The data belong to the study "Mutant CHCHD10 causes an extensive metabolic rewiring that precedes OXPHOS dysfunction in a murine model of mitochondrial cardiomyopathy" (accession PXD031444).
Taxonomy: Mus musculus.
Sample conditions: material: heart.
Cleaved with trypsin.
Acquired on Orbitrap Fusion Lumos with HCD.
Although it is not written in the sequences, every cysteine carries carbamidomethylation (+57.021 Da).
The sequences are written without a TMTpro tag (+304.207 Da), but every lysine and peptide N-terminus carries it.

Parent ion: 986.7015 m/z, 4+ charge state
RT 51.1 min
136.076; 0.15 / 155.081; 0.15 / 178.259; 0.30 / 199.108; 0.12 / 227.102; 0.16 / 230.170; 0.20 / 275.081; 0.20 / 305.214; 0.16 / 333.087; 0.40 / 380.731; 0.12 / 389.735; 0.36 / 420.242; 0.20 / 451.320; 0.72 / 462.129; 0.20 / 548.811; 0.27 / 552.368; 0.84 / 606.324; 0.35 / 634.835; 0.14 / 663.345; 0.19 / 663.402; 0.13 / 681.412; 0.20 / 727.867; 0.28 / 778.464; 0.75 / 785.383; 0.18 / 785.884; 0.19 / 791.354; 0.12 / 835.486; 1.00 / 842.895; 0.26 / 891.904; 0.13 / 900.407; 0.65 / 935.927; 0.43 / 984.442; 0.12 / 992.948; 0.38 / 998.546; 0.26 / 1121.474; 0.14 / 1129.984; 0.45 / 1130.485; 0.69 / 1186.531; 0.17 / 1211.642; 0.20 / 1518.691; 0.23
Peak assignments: 451.320 -> y1 +K | 552.368 -> y2 +T | 681.412 -> y3 +E | 778.464 -> y4 +P | 389.735 -> y4++ | 835.486 -> y5 +G | 998.546 -> y6 +Y | 420.242 -> b1 +D | 548.811 -> b4++ +KED | 1211.642 -> b5 +D | 606.324 -> b5++ | 634.835 -> b6++ +G | 663.345 -> b7++ +G | 727.867 -> b8++ +E | 785.383 -> b9++ +D | 842.895 -> b10++ +D | 900.407 -> b11++ +D | 935.927 -> b12++ +A | 992.948 -> b13++ +N | 1129.984 -> b15++ +CN | 1186.531 -> b16++ +L | 663.402 -> y3-H2O | 380.731 -> y4-H2O++ | 984.442 -> b13-NH3++ | 1121.474 -> b15-NH3++ | 155.081 -> internal GP | 199.108 -> internal PE-CO | 227.102 -> internal PE | 275.081 -> internal NC | 333.087 -> internal CGD | 462.129 -> internal CGDE | 136.076 -> imm. Y | 305.214 -> cleaved tag | 785.884 -> b9++ isotope | 1130.485 -> b15++ isotope
What it could be:
1. DKEDDGGEDDDANCNLICGDEYGPETK: near certain, 99%
Mods: only the fixed ones | Precursor mass error: -1.5 ppm | Explained intensity: 92% | Backbone bonds with an ion: 19 of 26 | Protein match: ATP-dependent RNA helicase A (Dhx9, O70133)